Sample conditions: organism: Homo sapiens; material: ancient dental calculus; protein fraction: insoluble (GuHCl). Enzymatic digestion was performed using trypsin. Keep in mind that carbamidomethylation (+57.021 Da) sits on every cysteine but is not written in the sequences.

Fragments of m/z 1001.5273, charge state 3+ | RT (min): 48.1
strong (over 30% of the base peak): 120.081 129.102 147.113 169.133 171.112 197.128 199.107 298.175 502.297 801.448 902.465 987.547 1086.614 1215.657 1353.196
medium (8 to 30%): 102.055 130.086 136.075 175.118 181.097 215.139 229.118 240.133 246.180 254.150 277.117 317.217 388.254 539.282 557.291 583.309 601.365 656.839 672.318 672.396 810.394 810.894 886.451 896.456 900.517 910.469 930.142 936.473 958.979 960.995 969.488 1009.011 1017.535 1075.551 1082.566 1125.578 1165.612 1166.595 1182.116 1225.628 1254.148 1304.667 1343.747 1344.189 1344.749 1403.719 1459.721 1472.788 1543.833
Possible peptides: {"VPTPTGSLTDLTFQ(deam)AEKEVSVEAVNAAVK": "95%"}
Mods: deamidation on Q14
Formula: C132H216N32O47
Calculated mass: 3001.5496 Da
Matched intensity: 84%
Residues the ladder does not order: V1-P2, T9-D10, F13-Q14
Marked peaks:
Imm-E	102.055
Imm-F	120.081
y1-H2O	129.102
y1-NH3	130.086
y1	147.113
a2	169.133
internal AV	171.112
internal PT-H2O	181.097
b2	197.128
internal PT	199.107
internal LT	215.139
internal DL	229.118
y2	246.180
internal FQ(deam)	277.117
b3	298.175
y3	317.217
y4	388.254
y5	502.297
internal PTGSLT	557.291
y6	601.365
y7	672.396
y8	801.448
y9	900.517
y26+++	902.465
y17++	910.469
b18++	958.979
y18++	960.995
b10	969.488
y10	987.547
y19++	1017.535
b11	1082.566
y11	1086.614
y21++	1125.578
b12-H2O	1165.612
y22++	1182.116
y12	1215.657
y23++	1225.628
y24++	1254.148
y25++	1304.667
y13	1343.747
y26-H2O++	1344.189
y13 isotope	1344.749
y26++	1353.196
y27++	1403.719
b14	1459.721
y14	1472.788
y15	1543.833